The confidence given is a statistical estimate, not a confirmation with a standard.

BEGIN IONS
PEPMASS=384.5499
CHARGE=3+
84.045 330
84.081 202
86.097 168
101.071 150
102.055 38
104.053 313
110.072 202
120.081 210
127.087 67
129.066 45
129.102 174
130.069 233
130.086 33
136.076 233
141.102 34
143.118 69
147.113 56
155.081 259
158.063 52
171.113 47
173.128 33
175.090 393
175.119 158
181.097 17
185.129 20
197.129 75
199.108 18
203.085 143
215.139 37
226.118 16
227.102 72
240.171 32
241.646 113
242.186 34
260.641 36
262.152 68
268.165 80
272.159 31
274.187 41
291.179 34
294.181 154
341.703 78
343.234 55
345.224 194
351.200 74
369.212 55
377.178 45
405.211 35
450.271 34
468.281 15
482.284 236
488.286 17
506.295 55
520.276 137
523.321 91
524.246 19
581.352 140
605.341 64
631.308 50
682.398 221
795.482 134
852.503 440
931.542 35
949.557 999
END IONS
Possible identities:
1. MAPGLTVHAVR (confidence 99%)
PTMs: none
Molecular formula: C50H86N16O13S
Monoisotopic mass: 1150.6281 Da
Cleavages seen: 9 of 10
Precursor neutral mass: 1150.628 Da
Order taken from the database: M1-A2
Peak identities:
175.119 y1
274.187 y2
345.224 y3
482.284 y4
241.646 y4^2
581.352 y5
291.179 y5^2
682.398 y6
341.703 y6^2
795.482 y7
852.503 y8
949.557 y9
203.085 b2
931.542 y9-H2O
175.090 a2
127.087 PG-CO internal
143.118 GL-CO internal
155.081 PG internal
171.113 GL internal
197.129 LT-H2O internal
215.139 LT internal
226.118 APG internal
268.165 PGL internal
272.159 GLT internal
369.212 PGLT internal
468.281 PGLTV internal
605.341 PGLTVH internal
86.097 Imm-L/I
104.053 Imm-M
110.072 Imm-H

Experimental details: Organism(s): Nematostella vectensis. The peptides result from digestion with trypsin. Acquisition was done on Q Exactive. Fragments with a clear isotope pattern were recalculated as singly charged ions.